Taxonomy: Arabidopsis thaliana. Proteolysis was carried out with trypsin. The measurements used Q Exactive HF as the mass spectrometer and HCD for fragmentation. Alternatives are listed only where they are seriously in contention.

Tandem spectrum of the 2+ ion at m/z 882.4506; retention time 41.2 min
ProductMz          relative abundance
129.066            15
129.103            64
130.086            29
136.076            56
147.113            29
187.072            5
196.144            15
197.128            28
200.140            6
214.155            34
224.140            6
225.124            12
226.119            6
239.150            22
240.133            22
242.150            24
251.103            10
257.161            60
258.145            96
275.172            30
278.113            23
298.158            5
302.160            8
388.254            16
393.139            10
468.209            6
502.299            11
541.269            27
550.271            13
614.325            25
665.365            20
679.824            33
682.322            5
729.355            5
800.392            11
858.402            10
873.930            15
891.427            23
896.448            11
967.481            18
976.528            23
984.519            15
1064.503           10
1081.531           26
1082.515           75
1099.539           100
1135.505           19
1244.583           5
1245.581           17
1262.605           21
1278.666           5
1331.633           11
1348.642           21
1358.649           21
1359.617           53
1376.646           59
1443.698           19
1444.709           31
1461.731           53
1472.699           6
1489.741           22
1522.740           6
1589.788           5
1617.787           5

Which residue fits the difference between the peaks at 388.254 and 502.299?
The gap is 114.045, which matches asparagine (N), residue mass 114.043.

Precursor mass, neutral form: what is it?
(m/z − 1.00728) × 2 = 1762.887 Da.

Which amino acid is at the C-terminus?
It is lysine (K).

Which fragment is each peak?
- y1, 147.113
- y2, 275.172
- y3, 388.254
- y4, 502.299
- y5, 665.365
- y13, 1522.740
- b2, 242.150
- b7, 800.392
- b9, 984.519
- b10, 1099.539
- b10^2, 550.271
- b11, 1262.605
- b12, 1376.646
- b13, 1489.741
- b14, 1617.787
- y1-H2O, 129.103
- y1-NH3, 130.086
- y2-H2O, 257.161
- y2-NH3, 258.145
- b2-H2O, 224.140
- b2-NH3, 225.124
- b4-H2O, 468.209
- b6-NH3, 682.322
- b8-NH3, 896.448
- b9-NH3, 967.481
- b10-H2O, 1081.531
- b10-NH3, 1082.515
- b10-H2O^2, 541.269
- b11-H2O, 1244.583
- b11-NH3, 1245.581
- b12-H2O, 1358.649
- b12-NH3, 1359.617
- b12-H2O^2, 679.824
- b13-NH3, 1472.699
- a2, 214.155
- a12, 1348.642
- a13, 1461.731
- a14, 1589.788
- p-NH3^2, 873.930
- int AD, 187.072
- int YN, 278.113
- int DYN, 393.139
- Imm-Y, 136.076

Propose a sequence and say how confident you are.
QLEDGRTLADYNIQK (confidence 99%)

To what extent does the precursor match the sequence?
theoretical_mz=882.4498; error=+0.9 ppm.